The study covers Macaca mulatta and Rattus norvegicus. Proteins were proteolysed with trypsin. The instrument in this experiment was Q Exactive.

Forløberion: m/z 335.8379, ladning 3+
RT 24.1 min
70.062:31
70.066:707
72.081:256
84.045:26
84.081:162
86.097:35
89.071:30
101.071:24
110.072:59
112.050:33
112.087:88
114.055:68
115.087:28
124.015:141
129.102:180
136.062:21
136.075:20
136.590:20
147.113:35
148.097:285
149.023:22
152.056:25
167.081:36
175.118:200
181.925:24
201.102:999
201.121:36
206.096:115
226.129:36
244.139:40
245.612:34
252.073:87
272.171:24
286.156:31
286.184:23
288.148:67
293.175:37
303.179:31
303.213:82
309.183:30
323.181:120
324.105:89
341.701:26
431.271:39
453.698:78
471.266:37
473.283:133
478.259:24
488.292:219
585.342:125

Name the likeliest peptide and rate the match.
RS[+79.9663]PPGQKR
How sure: high, 99%

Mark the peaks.
70.066 [imm(P)], 84.045 [imm(Q-NH3)], 84.081 [imm(K-NH3)], 101.071 [imm(Q)], 112.087 [imm(R-NH3)], 175.118 [y1], 226.129 [b2-H3PO4], 286.184 [y2-NH3], 293.175 [y5++], 303.179 [precursor-H3PO4+++], 303.213 [y2], 323.181 [b3-H3PO4], 324.105 [b2], 341.701 [y6++], 431.271 [y3], 471.266 [y4-NH3], 488.292 [y4], 585.342 [y5]

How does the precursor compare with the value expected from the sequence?
Expected m/z 335.8378; deviation +0.2 ppm.